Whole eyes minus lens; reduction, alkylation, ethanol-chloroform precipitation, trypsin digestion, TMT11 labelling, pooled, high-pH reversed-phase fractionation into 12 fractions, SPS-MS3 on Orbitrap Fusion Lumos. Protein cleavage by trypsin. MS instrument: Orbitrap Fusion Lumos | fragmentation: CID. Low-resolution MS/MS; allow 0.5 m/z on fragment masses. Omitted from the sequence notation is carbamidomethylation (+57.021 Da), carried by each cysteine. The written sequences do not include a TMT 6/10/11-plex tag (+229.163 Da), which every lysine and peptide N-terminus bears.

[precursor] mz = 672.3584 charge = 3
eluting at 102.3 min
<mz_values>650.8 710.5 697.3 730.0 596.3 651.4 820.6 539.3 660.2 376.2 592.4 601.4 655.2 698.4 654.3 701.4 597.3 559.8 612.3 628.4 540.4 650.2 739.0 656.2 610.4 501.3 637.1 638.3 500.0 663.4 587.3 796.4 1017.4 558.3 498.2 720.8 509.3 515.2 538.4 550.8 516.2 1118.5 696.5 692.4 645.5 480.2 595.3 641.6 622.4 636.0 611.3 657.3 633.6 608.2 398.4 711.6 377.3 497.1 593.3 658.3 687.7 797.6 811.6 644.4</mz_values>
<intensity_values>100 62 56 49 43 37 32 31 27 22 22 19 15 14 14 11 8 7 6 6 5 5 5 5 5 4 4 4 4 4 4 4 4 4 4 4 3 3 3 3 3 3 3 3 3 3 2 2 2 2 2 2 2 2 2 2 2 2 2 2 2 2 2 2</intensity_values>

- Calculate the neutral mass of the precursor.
  A neutral mass of 2014.053 Da follows from (m/z − 1.00728) × 3.

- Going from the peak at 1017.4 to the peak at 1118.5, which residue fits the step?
  Measured gap 101.1 versus residue mass 101.0: a match to threonine (T).

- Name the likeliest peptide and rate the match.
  {"QNGQCSLTTVTGYK": 0.99}

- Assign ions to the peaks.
  y1 at 376.2, y1 isotope at 377.3, y2 at 539.3, y2 isotope at 540.4, y3 at 596.3, y3 isotope at 597.3, b9-H2O++ at 601.4, b10-H2O++ at 650.8, b10++ at 660.2, y4 at 697.3, y4 isotope at 698.4, b11-H2O++ at 701.4, b11++ at 710.5, b12-H2O++ at 730.0, y5 at 796.4, y5 isotope at 797.6, b13++ at 820.6, b7 at 1017.4, b8 at 1118.5

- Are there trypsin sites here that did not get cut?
  Count: 0.

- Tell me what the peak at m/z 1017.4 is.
  Ion: b7. m/z: 1017.4. Corresponds to the first 7 residues (QNGQCSL), charge 1+.